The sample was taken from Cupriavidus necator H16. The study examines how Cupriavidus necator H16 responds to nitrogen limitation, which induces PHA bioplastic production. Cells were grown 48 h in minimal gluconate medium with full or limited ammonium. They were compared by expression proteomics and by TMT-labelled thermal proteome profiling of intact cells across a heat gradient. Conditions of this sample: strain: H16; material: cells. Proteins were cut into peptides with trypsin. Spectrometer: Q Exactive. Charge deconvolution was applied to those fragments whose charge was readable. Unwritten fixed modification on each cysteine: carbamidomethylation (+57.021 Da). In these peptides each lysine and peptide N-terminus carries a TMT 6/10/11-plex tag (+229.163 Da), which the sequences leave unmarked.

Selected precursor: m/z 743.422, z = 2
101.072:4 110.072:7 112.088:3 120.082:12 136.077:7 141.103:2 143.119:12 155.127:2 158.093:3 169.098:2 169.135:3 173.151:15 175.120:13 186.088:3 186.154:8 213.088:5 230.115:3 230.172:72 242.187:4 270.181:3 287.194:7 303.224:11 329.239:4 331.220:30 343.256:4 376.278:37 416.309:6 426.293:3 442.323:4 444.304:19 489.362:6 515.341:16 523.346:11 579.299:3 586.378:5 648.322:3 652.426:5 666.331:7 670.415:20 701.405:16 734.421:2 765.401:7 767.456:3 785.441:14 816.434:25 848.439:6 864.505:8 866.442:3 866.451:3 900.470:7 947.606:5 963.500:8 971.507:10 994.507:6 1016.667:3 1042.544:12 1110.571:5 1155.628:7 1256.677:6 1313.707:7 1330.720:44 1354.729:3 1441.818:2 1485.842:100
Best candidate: TIAADDFFK
Reliability: 99%
Molecular formula: C64[13C]8H110N12[15N]2O19; Theoretical neutral mass: 1484.8281 Da; Backbone bonds with an ion: 8 of 8; Source protein: Carbon monoxide dehydrogenase homolog, medium chain (coxM1, Q0KEI4); Location: 139-147; Residues the ladder does not order: none
Peak annotations:
120.082 imm(F)
230.172 tag ion
303.224 a1
331.220 b1
376.278 y1
416.309 a2
426.293 b2-H2O
444.304 b2
515.341 b3
523.346 y2
586.378 b4
670.415 y3
701.405 b5
734.421 precursor-H2O++
785.441 y4
816.434 b6
900.470 y5
963.500 b7
971.507 y6
1042.544 y7
1110.571 b8
1155.628 y8
1485.842 precursor